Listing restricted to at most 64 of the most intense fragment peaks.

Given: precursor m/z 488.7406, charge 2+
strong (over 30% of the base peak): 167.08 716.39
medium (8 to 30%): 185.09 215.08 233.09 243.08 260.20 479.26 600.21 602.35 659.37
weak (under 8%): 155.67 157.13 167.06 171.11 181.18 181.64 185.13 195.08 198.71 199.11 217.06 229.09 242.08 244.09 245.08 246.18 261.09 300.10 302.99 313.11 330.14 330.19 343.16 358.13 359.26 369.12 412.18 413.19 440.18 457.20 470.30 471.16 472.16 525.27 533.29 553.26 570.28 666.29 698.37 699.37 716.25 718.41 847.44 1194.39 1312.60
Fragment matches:
* 229.09 = int(GGN)
* 233.09 = a(2)
* 243.08 = b(2)-H2O
* 244.09 = int(NE)
* 260.20 = y(2)
* 261.09 = b(2)
* 300.10 = b(3)-H2O
* 330.19 = y(6)²⁺
* 343.16 = int(NEV)
* 358.13 = int(GGNE)
* 359.26 = y(3)
* 470.30 = y(4)-H2O
* 471.16 = b(5)-H2O
* 600.21 = b(6)-H2O
* 602.35 = y(5)
* 659.37 = y(6)
* 698.37 = y(7)-H2O
* 699.37 = y(7)-NH3
* 716.39 = y(7)
* 847.44 = y(8)
What it could be:
* EMGGNEVLK | very strong
Modifications: none; Precursor error: -3.0 ppm; Cleavages seen: 6 of 8; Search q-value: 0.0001; Species: Saccharomyces cerevisiae; Neutral mass: 975.467 Da; Order not shown by the fragments: N5-E6, L8-K9

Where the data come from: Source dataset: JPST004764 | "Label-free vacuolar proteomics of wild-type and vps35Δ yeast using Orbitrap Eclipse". Biological source: Saccharomyces cerevisiae. Experimental condition: strain: BY4741; material: isolated vacuoles; genotype: vps35 deletion; time: stationary phase. Proteins were subjected to digestion with trypsin. Data were collected with HCD fragmentation on Orbitrap Eclipse.